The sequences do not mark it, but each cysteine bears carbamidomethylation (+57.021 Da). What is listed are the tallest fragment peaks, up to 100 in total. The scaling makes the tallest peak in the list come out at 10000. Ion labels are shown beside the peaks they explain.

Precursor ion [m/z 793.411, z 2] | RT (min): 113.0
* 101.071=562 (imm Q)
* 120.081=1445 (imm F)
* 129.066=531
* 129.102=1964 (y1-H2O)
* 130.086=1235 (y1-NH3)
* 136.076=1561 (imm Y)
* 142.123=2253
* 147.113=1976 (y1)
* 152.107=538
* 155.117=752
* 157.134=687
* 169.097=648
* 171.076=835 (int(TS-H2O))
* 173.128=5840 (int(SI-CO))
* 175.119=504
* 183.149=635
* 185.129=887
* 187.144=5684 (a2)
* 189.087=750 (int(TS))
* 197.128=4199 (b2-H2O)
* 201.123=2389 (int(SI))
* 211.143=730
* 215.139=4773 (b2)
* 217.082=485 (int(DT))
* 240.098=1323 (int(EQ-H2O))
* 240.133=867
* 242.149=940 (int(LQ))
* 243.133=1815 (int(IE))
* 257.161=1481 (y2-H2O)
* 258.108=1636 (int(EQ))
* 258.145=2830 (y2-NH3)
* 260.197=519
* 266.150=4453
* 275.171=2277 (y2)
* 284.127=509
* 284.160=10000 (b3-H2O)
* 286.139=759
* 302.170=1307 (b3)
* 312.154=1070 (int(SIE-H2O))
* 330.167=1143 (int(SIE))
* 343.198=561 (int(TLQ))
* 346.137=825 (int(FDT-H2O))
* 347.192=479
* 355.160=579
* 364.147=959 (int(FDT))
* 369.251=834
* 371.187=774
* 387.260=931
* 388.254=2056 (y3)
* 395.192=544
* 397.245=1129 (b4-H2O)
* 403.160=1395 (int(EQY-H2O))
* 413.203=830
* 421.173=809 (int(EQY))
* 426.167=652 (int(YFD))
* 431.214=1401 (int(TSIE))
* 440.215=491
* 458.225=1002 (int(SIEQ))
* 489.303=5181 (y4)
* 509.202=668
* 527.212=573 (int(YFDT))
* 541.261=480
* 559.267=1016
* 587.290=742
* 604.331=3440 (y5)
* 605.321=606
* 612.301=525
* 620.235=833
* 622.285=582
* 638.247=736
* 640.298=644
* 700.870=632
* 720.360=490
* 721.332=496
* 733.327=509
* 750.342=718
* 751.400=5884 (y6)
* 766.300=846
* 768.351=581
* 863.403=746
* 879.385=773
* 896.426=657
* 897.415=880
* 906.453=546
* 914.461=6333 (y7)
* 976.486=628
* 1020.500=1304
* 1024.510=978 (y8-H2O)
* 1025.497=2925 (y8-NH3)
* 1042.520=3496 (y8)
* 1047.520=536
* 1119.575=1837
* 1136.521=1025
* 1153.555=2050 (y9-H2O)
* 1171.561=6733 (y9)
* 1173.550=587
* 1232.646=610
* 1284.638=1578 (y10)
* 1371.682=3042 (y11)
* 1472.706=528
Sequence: ITSIEQYFDTLQK, 99%
Chemical formula: C72H112N16O24
Theoretical neutral mass: 1584.8035 Da
Cleavages seen: 11 of 12
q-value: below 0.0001
Source protein: Glycine--tRNA ligase beta subunit (glyS, A0AAI8MLD1)
Position in protein: 205-217
Species: Helicobacter cinaedi
Order not fixed by the main ion series: I1-T2

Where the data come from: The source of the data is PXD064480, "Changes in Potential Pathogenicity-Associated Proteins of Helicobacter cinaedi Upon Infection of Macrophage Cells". Species of origin: Helicobacter cinaedi CCUG 18818 = ATCC BAA-847. Recorded for this sample: strain: ATCC BAA-847. Enzyme: trypsin. MS/MS acquired on Q Exactive HF.